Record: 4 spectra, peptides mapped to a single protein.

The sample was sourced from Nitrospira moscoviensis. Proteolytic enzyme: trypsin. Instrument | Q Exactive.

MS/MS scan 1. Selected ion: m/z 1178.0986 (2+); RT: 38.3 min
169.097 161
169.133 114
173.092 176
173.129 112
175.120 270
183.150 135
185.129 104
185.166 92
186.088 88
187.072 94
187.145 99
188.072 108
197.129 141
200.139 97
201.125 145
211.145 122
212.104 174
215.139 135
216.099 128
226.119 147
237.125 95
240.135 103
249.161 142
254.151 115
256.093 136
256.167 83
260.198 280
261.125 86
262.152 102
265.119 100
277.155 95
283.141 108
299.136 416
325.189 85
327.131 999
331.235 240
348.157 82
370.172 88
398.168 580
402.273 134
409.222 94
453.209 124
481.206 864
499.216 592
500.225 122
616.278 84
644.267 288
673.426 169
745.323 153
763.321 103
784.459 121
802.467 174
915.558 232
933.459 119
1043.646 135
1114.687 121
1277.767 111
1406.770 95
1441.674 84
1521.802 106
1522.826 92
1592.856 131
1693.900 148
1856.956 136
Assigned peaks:
260.198 y2 +LK
331.235 y3 +A
402.273 y4 +A
673.426 y7 +GTL
802.467 y8 +E
915.558 y9 +L
1043.646 y10 +K
1114.687 y11 +A
1277.767 y12 +Y
1521.802 y14 +DE
1592.856 y15 +A
1693.900 y16 +T
1856.956 y17 +Y
256.093 b3 +[Gln->pyro-Glu]-QSG
327.131 b4 +A
398.168 b5 +A
499.216 b6 +T
763.321 b8 +YT
784.459 y8-H2O
481.206 b6-H2O
644.267 b7-H2O
745.323 b8-H2O
299.136 a4
370.172 a5
173.092 int AT
185.129 int LA
187.072 int AD
187.145 int TL-CO
197.129 int TL-H2O
200.139 int AK
215.139 int TL
216.099 int SGA
237.125 int TY-CO
256.167 int LAA
265.119 int TY
Leading candidate: [Gln->pyro-Glu]-QSGAATYTADEYAKLEGTLAALK - 0.99

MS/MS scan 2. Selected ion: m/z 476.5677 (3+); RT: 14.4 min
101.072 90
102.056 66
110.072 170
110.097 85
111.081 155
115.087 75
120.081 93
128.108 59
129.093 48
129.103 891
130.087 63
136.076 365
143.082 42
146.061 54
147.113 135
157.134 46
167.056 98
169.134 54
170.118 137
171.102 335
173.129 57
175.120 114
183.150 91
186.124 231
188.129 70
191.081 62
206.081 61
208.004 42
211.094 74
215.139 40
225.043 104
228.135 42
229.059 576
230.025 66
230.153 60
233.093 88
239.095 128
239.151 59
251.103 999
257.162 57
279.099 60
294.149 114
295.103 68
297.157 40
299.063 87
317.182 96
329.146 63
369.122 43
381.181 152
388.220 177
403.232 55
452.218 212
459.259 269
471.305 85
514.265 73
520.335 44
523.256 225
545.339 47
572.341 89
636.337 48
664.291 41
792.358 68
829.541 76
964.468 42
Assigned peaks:
147.113 y1 +K
294.149 y2 +M[Oxidation]
381.181 y3 +S
452.218 y4 +A
523.256 y5 +A
636.337 y6 +L
964.468 y9 +AEQ
279.099 b2 +DY
664.291 b6
792.358 b7 +Q
129.103 y1-H2O
130.087 y1-NH3
317.182 y3-CH4SO
388.220 y4-CH4SO
459.259 y5-CH4SO
572.341 y6-CH4SO
251.103 a2
257.162 int GKA
329.146 int AEQ
101.072 imm(Q)
102.056 imm(E)
136.076 imm(Y)
Leading candidate: DYGKAEQLAASM[Oxidation]K - 0.99

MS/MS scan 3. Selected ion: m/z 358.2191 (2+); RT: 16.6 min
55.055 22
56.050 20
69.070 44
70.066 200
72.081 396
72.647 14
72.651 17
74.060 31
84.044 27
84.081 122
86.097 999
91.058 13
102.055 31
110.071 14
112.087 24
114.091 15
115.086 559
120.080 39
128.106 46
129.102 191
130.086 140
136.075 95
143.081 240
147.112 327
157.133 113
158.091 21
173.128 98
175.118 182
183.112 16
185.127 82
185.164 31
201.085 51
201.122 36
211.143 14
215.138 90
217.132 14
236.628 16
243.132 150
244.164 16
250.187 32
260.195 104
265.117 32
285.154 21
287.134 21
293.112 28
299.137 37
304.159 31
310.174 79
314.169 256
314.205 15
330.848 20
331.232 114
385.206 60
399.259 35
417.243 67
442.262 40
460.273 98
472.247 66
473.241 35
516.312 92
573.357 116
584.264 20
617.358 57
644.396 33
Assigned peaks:
147.112 y1 +K
260.195 y2 +I
331.232 y3 +A
460.273 y4 +E
573.357 y5 +L
644.396 y6 +A
143.081 b2 +AA
385.206 b4 +LE
129.102 y1-H2O
130.086 y1-NH3
314.205 y3-NH3
442.262 y4-H2O
115.086 a2
157.133 int AL-CO
185.127 int AL
201.085 int EA
215.138 int LE-CO
243.132 int LE
314.169 int ALE
84.044 imm(E-H2O)
84.081 imm(K-NH3)
86.097 imm(L/I)
102.055 imm(E)
Leading candidate: AALEAIK - 0.99

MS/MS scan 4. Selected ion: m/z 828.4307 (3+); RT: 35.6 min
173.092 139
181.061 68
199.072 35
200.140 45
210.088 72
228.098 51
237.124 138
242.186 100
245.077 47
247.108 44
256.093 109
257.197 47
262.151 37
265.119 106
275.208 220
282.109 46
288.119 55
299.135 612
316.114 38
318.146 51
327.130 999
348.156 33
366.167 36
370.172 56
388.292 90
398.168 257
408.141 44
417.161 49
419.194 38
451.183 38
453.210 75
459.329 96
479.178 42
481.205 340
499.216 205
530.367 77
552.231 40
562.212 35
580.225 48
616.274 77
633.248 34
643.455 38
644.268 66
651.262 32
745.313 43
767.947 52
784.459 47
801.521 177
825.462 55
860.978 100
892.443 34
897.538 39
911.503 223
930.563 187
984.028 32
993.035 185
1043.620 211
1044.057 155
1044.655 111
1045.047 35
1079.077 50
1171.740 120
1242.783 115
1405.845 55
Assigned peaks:
275.208 y2 +KK
388.292 y3 +L
459.329 y4 +A
530.367 y5 +A
643.455 y6 +L
801.521 y8 +GT
930.563 y9 +E
1171.740 y11 +KL
1242.783 y12 +A
1405.845 y13 +Y
767.947 y14++ +E
825.462 y15++ +D
860.978 y16++ +A
911.503 y17++ +T
993.035 y18++ +Y
1079.077 y20++ +AT
199.072 b2 +[Gln->pyro-Glu]-QS
256.093 b3 +G
327.130 b4 +A
398.168 b5 +A
499.216 b6 +T
257.197 y2-H2O
984.028 y18-H2O++
181.061 b2-H2O
481.205 b6-H2O
644.268 b7-H2O
745.313 b8-H2O
228.098 a3
299.135 a4
370.172 a5
173.092 int AT
200.140 int AK
237.124 int TY-CO
242.186 int KL
245.077 int DE
247.108 int TY-H2O
265.119 int TY
288.119 int TAD
316.114 int ADE
348.156 int TYT-H2O
366.167 int TYT
408.141 int DEY
417.161 int TADE
451.183 int YTAD
479.178 int ADEY
Leading candidate: [Gln->pyro-Glu]-QSGAATYTADEYAKLEGTLAALKK - 0.99

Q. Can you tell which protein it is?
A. DUF4398 domain-containing protein (NITMOv2_0279, A0A0K2G6Y9).

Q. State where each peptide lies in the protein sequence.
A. QSGAATYTADEYAKLEGTLAALK (41-63), QSGAATYTADEYAKLEGTLAALKK (41-64), DYGKAEQLAASMK (78-90), AALEAIK (139-145).

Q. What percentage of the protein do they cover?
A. 21% coverage, from 44 of 206 residues.